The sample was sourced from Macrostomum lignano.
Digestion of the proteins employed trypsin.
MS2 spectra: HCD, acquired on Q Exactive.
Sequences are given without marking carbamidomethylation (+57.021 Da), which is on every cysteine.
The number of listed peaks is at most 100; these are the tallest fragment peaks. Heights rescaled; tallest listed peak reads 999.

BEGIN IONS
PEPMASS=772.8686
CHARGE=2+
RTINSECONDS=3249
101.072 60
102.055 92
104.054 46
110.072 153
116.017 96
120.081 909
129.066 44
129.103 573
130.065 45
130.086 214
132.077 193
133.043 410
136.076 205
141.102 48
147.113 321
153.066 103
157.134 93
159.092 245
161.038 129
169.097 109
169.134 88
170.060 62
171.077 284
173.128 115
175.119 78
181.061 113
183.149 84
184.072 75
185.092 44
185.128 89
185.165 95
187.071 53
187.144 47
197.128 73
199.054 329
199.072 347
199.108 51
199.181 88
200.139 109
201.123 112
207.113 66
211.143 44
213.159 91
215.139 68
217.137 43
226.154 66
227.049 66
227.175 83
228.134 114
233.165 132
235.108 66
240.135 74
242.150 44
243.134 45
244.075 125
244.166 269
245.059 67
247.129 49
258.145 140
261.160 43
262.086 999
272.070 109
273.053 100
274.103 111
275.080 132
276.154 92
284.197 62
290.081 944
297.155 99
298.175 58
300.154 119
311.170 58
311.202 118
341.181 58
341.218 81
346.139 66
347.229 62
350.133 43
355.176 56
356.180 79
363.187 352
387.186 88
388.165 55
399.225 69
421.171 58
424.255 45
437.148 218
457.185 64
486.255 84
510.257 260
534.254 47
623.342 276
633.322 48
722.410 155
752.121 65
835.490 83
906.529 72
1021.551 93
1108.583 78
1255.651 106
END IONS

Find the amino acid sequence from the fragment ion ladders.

A precursor at m/z 772.8686 with charge 2+ means a neutral mass of 1543.723 Da.

y ladder (C-terminus first), start = water + proton (19.018):
y1 147.113: +128.095 = K
y2 276.154: +129.041 = E
y3 363.187: +87.033 = S
y4 510.257: +147.070 = F
y5 623.342: +113.085 = L/I
y6 722.410: +99.068 = V
y7 835.490: +113.080 = L/I
y8 906.529: +71.039 = A
y9 1021.551: +115.022 = D
y10 1108.583: +87.032 = S
y11 1255.651: +147.068 = F
The whole peptide (MH+) lies 289.08 above the last y ion, matching maybe C(+57.02) + E; order not shown

b ladder as read from the N-terminus, with a proton (1.007) as the base:
b2 290.081: +289.074 = maybe C(+57.02) + E; order not shown
b3 437.148: +147.067 = F

So far the sequence reads (289.074 Da)FSDALVLFSEK, with masses in place of the unread parts. Any L could be I.

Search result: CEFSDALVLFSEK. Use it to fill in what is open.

289.074: C[+57.0215]E, 289.073 by calculation
Its calculated mass is 1543.723 Da, and the precursor gives 1543.723.

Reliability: firm, 99%
Fragment matches:
102.055,imm(E)
120.081,imm(F)
129.103,y1-H2O
130.086,y1-NH3
133.043,a1
147.113,y1
157.134,internal AL-CO
185.128,internal AL
185.165,internal LV-CO
187.071,internal DA
207.113,internal FS-CO
213.159,internal LV
233.165,internal LF-CO
235.108,internal FS
258.145,y2-H2O
261.160,internal LF
262.086,a2
272.070,b2-H2O
274.103,internal SDA
276.154,y2
284.197,internal ALV
290.081,b2
300.154,internal DAL
350.133,internal FSD
363.187,y3
387.186,internal SDAL
399.225,internal DALV
421.171,internal FSDA
437.148,b3
510.257,y4
623.342,y5
722.410,y6
835.490,y7
906.529,y8
1021.551,y9
1108.583,y10
1255.651,y11